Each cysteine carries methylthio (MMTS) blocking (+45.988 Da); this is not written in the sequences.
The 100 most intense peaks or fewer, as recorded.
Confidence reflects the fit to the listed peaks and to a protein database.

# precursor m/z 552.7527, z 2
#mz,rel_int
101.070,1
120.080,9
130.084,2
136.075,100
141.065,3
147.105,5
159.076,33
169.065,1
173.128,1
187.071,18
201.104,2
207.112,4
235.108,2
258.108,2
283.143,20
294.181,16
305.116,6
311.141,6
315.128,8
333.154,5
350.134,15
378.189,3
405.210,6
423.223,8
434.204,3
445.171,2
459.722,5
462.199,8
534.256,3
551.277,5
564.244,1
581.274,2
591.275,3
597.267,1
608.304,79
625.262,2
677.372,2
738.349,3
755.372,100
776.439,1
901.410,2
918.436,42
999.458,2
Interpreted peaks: 294.181 = y2, 423.223 = y3, 608.304 = y5, 755.372 = y6, 378.189 = y6++, 918.436 = y7, 459.722 = y7++, 187.071 = b2, 350.134 = b3, 130.084 = y1-NH3, 405.210 = y3-H2O, 534.256 = y4-NH3, 591.275 = y5-NH3, 738.349 = y6-NH3, 901.410 = y7-NH3, 159.076 = a2, 207.112 = int AY-CO, 235.108 = int AY, 258.108 = int QE, 283.143 = int YF-CO, 311.141 = int YF, 315.128 = int GQE, 333.154 = int FGQ, 462.199 = int FGQE, 101.070 = imm Q, 120.080 = imm F, 136.075 = imm Y
Best match: DAYFGQEFK
Match confidence: firm
Intensity explained: 93%
Bond coverage: 5 of 8
Order not shown by the fragments: D1-A2, G5-Q6, F8-K9

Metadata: Peptides were produced with trypsin as the protease. The experiment used LTQ Orbitrap Elite as its mass spectrometer.